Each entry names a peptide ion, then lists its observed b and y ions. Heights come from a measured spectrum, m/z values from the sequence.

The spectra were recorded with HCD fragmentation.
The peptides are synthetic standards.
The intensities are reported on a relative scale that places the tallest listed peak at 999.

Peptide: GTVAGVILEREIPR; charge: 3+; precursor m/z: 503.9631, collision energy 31
> 1025.610;4 <y8>
> 912.526;3 <y7>
> 840.483;3 <b9>
> 799.442;2 <y6>
> 676.406;315 <y12++>
> 670.399;6 <y5>
> 626.872;999 <y11++>
> 598.356;1 <b7>
> 591.354;738 <y10++>
> 562.843;61 <y9++>
> 514.298;18 <y4>
> 513.309;88 <y8++>
> 456.767;25 <y7++>
> 400.225;8 <y6++>
> 386.203;1 <b5>
> 385.256;29 <y3>
> 335.703;34 <y5++>
> 329.182;14 <b4>
> 272.172;26 <y2>
> 258.145;26 <b3>
> 175.119;21 <y1>
> 159.076;46 <b2>

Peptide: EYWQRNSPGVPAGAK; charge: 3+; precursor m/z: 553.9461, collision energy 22
> 1118.501;8 <b9>
> 964.427;112 <b7>
> 897.479;21 <y10>
> 877.395;12 <b6>
> 783.436;55 <y9>
> 765.894;39 <y14++>
> 763.352;9 <b5>
> 696.404;999 <y8>
> 684.363;985 <y13++>
> 609.289;32 <b10++>
> 599.351;261 <y7>
> 591.323;442 <y12++>
> 559.754;11 <b9++>
> 527.294;373 <y11++>
> 482.717;216 <b7++>
> 479.193;23 <b3>
> 443.261;532 <y5>
> 439.201;25 <b6++>
> 392.222;88 <y9++>
> 348.706;783 <y8++>
> 346.208;12 <y4>
> 293.113;116 <b2>
> 275.171;8 <y3>
> 222.134;148 <y5++>
> 147.113;6 <y1>

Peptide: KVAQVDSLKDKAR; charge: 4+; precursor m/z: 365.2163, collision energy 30
> 932.516;7 <y8>
> 817.489;14 <y7>
> 730.457;31 <y6>
> 642.370;4 <b12++>
> 641.362;7 <b6>
> 617.373;250 <y5>
> 615.844;14 <y11++>
> 580.325;8 <y10++>
> 526.335;41 <b5>
> 516.296;169 <y9++>
> 489.278;327 <y4>
> 466.762;999 <y8++>
> 427.266;207 <b4>
> 409.248;671 <y7++>
> 374.251;173 <y3>
> 365.732;191 <y6++>
> 344.533;11 <y9+++>
> 311.510;58 <y8+++>
> 309.190;202 <y5++>
> 299.208;110 <b3>
> 273.168;51 <y7+++>
> 246.156;59 <y2>
> 245.143;6 <y4++>
> 228.171;47 <b2>
> 214.137;25 <b4++>
> 187.629;9 <y3++>
> 175.119;74 <y1>